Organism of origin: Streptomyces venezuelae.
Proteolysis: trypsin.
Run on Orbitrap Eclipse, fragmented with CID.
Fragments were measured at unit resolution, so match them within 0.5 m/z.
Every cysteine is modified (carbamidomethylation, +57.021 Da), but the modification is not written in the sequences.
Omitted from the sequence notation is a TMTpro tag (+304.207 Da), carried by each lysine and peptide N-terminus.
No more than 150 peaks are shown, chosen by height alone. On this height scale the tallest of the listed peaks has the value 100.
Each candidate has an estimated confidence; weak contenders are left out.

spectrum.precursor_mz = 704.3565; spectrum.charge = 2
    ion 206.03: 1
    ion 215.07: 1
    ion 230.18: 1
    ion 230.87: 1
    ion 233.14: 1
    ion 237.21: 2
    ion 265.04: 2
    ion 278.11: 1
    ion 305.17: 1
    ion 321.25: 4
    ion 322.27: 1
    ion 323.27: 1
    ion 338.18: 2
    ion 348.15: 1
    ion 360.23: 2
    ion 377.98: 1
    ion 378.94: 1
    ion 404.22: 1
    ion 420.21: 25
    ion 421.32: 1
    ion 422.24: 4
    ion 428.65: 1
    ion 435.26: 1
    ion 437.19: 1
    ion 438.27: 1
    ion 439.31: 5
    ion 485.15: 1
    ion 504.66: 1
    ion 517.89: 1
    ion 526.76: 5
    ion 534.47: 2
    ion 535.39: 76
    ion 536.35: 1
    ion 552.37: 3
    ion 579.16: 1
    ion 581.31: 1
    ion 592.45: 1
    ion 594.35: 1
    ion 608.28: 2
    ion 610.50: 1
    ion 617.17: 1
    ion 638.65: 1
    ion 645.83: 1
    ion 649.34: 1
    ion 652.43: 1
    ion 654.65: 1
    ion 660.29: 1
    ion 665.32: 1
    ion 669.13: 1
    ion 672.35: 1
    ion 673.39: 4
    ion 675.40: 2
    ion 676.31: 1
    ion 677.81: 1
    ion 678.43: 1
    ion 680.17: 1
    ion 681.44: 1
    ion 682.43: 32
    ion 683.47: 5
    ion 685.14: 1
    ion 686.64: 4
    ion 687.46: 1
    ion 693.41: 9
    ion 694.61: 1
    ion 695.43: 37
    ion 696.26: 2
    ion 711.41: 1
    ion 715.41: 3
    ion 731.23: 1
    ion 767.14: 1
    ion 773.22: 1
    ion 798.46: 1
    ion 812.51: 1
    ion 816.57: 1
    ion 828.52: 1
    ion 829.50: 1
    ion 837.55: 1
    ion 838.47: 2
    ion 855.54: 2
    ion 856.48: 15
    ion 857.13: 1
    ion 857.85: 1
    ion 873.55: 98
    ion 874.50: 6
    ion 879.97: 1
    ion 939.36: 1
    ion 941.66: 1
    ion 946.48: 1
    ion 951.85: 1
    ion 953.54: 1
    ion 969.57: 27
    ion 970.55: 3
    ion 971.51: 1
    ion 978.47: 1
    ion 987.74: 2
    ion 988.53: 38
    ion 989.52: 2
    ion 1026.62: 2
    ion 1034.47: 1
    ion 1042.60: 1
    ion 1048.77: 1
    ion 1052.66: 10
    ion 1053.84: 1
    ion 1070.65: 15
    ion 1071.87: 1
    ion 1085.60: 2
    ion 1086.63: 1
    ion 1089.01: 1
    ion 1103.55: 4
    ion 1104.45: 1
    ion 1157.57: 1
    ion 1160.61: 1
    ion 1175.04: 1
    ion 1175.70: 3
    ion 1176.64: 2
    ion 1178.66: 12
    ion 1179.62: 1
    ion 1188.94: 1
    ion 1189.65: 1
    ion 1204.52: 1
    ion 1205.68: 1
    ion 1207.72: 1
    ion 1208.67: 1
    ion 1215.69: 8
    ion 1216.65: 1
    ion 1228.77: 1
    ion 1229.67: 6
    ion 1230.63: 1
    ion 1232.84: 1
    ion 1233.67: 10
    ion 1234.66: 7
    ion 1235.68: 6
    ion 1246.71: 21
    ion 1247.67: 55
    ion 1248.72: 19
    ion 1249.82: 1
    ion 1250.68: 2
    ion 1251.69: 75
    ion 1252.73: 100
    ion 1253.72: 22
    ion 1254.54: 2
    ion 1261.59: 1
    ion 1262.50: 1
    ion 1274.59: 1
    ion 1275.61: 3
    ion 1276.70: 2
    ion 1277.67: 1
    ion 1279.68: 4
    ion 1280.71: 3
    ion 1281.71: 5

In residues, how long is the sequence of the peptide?
It has 9 residues.

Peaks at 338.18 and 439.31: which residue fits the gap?
Observed difference: 101.13. Matching residue: threonine (T). Residue mass: 101.05.

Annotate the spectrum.
y2 338.18, y3 439.31, y4 552.37, y5 715.41, y7 873.55, y8 988.53, b1 420.21, b2 535.39, b4 693.41, b5 856.48, b6 969.57, b7 1070.65, b8 1233.67, y2-NH3 321.25, y3-NH3 422.24, b5-H2O 838.47, b7-H2O 1052.66, b8-H2O 1215.69, prec-H2O(2+) 695.43, b2 M+1 536.35, y7 M+1 874.50, y8 M+1 989.52, b7-H2O M+1 1053.84, b8-H2O M+1 1216.65, b8 M+1 1234.66

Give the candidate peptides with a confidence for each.
#1 DDGTYITYR, high, 99%

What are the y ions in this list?
y2, y3, y4, y5, y7 and y8.